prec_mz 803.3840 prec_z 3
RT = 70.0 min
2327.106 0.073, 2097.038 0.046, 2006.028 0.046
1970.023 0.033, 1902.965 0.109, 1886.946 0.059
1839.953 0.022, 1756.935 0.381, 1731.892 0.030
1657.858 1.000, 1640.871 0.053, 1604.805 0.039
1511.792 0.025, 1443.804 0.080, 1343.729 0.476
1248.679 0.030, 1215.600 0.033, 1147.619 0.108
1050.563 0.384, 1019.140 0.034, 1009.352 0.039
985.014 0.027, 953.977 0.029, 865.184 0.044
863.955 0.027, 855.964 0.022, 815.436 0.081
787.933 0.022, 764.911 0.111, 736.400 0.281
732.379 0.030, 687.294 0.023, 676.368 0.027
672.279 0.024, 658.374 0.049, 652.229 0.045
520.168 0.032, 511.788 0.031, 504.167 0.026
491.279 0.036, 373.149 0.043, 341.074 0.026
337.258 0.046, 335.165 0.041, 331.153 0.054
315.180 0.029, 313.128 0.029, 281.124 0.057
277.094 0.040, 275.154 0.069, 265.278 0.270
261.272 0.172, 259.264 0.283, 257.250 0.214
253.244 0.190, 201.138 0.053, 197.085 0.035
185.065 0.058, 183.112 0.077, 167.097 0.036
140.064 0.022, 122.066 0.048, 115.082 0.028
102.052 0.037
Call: [TMTpro]-RPQYSNPPVQGEVM[Oxidation]EGADN
Chance of being right: 0.70
Next best: another sequence or form (0.30)
Precursor neutral mass: 2407.130 Da
Fragment ions: 652.229 y6, 1050.563 b6, 1147.619 b7, 1343.729 b9, 736.400 b10 2+, 764.911 b11 2+, 1657.858 b12, 1756.935 b13, 687.294 y7-CH4SO, 1511.792 b11-NH3, 1839.953 b14-CH4SO, 1886.946 b14-NH3

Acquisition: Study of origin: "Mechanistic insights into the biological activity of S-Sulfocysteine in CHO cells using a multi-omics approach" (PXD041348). Sample from Cricetulus griseus. Conditions of this sample: run type: fraction series; strain: CHO-K1 GS; material: cells; extract: tryptic peptides, high pH reversed-phase fraction; fraction: fraction 1. The digest was prepared with trypsin. Mass spectrometer: timsTOF Pro.